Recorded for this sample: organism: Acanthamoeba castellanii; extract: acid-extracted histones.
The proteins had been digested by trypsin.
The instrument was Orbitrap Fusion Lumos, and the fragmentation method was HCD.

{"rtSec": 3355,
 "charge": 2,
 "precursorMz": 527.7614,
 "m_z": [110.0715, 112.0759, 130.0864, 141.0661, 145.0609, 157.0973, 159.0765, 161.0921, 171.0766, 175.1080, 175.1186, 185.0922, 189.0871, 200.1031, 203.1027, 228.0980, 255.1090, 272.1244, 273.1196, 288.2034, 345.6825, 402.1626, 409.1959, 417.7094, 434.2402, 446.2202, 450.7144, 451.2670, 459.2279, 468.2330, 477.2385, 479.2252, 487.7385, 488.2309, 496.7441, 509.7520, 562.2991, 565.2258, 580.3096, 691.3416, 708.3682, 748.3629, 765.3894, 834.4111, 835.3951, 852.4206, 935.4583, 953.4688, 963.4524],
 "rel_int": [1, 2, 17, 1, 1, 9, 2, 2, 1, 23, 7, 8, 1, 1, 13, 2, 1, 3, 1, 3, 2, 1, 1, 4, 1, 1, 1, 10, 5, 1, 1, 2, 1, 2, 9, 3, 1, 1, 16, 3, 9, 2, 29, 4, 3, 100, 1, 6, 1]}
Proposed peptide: TTSGQEYIR (99%)
Modified residues: none
Chemical formula: C44H71N13O17
Precursor mass error: -0.8 ppm
Intensity explained: 80%
Backbone bonds with an ion: 8 of 8
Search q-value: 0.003
Source protein: Uncharacterized protein (NVIE_016740, A0A060HS03)
Order not fixed by the main ion series: none
Peak identities:
m/z 175.1186: y1+
m/z 288.2034: y2+
m/z 451.2670: y3+
m/z 580.3096: y4+
m/z 708.3682: y5+
m/z 765.3894: y6+
m/z 852.4206: y7+
m/z 953.4688: y8+
m/z 477.2385: y8++
m/z 203.1027: b2+
m/z 434.2402: y3-NH3+
m/z 562.2991: y4-H2O+
m/z 691.3416: y5-NH3+
m/z 345.6825: y5-H2O++
m/z 748.3629: y6-NH3+
m/z 834.4111: y7-H2O+
m/z 835.3951: y7-NH3+
m/z 417.7094: y7-H2O++
m/z 935.4583: y8-H2O+
m/z 468.2330: y8-H2O++
m/z 185.0922: b2-H2O+
m/z 272.1244: b3-H2O+
m/z 175.1080: a2+
m/z 145.0609: int. SG
m/z 161.0921: int. TS-CO
m/z 171.0766: int. TS-H2O
m/z 189.0871: int. TS
m/z 255.1090: int. SGQ-H2O
m/z 273.1196: int. SGQ
m/z 402.1626: int. SGQE